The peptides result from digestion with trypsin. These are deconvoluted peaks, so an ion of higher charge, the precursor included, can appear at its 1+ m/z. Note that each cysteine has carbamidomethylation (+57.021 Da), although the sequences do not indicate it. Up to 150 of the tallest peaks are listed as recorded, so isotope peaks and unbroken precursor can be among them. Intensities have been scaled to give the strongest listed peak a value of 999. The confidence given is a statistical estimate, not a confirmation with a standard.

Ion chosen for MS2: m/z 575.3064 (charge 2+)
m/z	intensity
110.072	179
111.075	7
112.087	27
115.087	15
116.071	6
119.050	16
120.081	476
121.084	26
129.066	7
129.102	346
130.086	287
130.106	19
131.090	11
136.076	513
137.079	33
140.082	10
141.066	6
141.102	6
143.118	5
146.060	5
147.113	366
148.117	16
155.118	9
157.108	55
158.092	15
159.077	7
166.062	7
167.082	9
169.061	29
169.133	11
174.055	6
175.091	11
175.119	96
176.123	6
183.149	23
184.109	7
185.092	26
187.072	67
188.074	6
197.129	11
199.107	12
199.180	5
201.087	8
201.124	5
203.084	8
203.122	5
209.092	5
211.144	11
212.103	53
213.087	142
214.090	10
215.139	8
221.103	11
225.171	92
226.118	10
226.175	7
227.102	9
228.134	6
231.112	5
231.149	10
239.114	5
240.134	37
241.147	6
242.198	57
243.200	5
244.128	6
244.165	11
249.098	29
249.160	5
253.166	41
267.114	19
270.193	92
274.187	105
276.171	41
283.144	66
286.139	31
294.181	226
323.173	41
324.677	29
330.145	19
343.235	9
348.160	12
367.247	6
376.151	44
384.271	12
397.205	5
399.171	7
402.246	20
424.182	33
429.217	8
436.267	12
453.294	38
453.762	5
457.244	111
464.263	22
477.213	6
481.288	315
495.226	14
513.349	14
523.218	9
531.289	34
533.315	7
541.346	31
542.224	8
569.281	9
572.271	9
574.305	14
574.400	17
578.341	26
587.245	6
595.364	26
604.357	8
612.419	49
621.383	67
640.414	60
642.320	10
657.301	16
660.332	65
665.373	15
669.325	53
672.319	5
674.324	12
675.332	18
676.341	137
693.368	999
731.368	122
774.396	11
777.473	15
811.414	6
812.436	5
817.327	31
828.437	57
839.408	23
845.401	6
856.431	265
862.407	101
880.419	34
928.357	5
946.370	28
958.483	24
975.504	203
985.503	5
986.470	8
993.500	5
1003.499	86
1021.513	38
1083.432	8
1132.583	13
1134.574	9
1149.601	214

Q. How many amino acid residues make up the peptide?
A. 9 amino acid residues.

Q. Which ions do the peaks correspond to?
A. 147.113 y(1) | 294.181 y(2) | 457.244 y(3) | 572.271 y(4) | 669.325 y(5) | 880.419 y(7) | 993.500 y(8) | 270.193 b(2) | 367.247 b(3) | 481.288 b(4) | 241.147 b(4) 2+ | 578.341 b(5) | 693.368 b(6) | 856.431 b(7) | 1003.499 b(8) | 129.102 y(1)-H2O | 130.086 y(1)-NH3 | 276.171 y(2)-H2O | 862.407 y(7)-H2O | 253.166 b(2)-NH3 | 464.263 b(4)-NH3 | 676.341 b(6)-NH3 | 839.408 b(7)-NH3 | 986.470 b(8)-NH3 | 242.198 a(2) | 453.294 a(4) | 665.373 a(6) | 828.437 a(7) | 975.504 a(8) | 1149.601 precursor | 183.149 internal-IP-CO | 184.109 internal-PN-CO | 185.092 internal-PD-CO | 211.144 internal-IP | 212.103 internal-PN | 213.087 internal-PD | 376.151 internal-PDY | 424.182 internal-PNPD | 523.218 internal-PDYF | 587.245 internal-PNPDY | 112.087 imm. R-NH3 | 120.081 imm. F | 136.076 imm. Y | 121.084 imm. F isotope | 130.106 y(1)-H2O isotope | 131.090 y(1)-NH3 isotope | 137.079 imm. Y isotope | 148.117 y(1) isotope | 214.090 internal-PD isotope | 243.200 a(2) isotope

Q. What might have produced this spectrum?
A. RIPNPDYFK
Assignment confidence: firm, 99%